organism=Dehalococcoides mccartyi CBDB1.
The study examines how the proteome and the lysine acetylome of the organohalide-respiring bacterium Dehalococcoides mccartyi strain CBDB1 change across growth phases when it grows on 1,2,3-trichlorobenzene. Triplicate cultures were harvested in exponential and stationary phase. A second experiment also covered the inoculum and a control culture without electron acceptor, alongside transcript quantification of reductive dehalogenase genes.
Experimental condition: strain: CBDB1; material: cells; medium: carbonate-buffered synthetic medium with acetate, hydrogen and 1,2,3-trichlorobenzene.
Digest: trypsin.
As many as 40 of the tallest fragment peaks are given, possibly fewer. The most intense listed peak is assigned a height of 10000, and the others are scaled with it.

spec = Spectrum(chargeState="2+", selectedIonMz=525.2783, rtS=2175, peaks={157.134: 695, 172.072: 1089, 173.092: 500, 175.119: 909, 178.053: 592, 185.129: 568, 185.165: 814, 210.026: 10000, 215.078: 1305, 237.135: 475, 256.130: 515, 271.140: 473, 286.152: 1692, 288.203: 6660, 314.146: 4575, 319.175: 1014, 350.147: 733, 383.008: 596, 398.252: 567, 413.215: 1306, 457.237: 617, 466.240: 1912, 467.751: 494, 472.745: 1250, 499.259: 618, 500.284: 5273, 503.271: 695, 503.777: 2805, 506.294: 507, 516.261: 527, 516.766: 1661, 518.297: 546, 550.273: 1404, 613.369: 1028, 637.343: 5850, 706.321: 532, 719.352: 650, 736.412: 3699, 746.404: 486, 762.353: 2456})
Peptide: (+43.01)-GNVVHPDLR
Match confidence: high, 85%
Other possibilities: other - very low, 15%
Mods: carbamylation on the N-terminus
Chemical formula: C44H72N16O14
Precursor error: +0.6 ppm
Intensity explained: 57%
Bonds covered: 6 of 8
Precursor neutral mass: 1048.542 Da
Order taken from the database: G1-N2, P6-D7
Explained peaks:
* 175.119 = y1
* 288.203 = y2
* 500.284 = y4
* 637.343 = y5
* 319.175 = y5++
* 736.412 = y6
* 215.078 = b2
* 314.146 = b3
* 413.215 = b4
* 550.273 = b5
* 762.353 = b7
* 286.152 = a3
* 516.766 = prec-NH3++
* 237.135 = internal-VH
* 350.147 = internal-HPD